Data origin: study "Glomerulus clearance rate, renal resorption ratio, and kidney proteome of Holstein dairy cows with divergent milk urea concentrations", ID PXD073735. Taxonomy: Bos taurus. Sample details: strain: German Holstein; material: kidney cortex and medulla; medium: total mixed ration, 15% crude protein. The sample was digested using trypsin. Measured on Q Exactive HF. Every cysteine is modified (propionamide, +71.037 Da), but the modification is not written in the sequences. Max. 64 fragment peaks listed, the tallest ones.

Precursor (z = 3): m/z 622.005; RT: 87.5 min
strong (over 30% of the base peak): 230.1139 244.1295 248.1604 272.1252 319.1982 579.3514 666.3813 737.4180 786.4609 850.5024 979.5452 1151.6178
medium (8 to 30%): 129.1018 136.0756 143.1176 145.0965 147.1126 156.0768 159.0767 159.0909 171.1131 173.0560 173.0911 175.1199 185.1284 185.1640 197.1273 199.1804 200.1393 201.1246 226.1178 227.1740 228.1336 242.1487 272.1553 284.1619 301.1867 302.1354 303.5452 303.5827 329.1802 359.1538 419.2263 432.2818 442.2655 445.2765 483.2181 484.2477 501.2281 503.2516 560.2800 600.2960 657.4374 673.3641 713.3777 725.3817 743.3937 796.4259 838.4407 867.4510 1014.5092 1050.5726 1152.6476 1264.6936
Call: DGVSAAVITAELASFLATK
Est. probability: 0.99
Mods: none | Formula: C83H138N20O28 | Theoretical neutral mass: 1862.9989 Da | Explained intensity: 71% | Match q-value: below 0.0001 | Residues whose order the peaks leave open: D1-G2
Matched peaks: 129.1018 y1-18, 143.1176 int. AV-28, 145.0965 int. TA-28, 147.1126 y1, 159.0767 int. SA, 171.1131 int. AV, 173.0560 b2, 173.0911 int. TA, 185.1284 int. LA, 230.1139 int. SAA, 242.1487 int. AAV, 244.1295 a3, 248.1604 y2, 272.1252 b3, 301.1867 y3-18, 302.1354 int. TAE, 319.1982 y3, 329.1802 int. VSAA, 359.1538 b4, 419.2263 int. LASF, 432.2818 y4, 483.2181 b6-18, 501.2281 b6, 579.3514 y5, 600.2960 b7, 666.3813 y6, 713.3777 b8, 737.4180 y7, 796.4259 b9-18, 850.5024 y8, 867.4510 b10-18, 979.5452 y9, 1014.5092 b11, 1050.5726 y10, 1151.6178 y11, 1264.6936 y12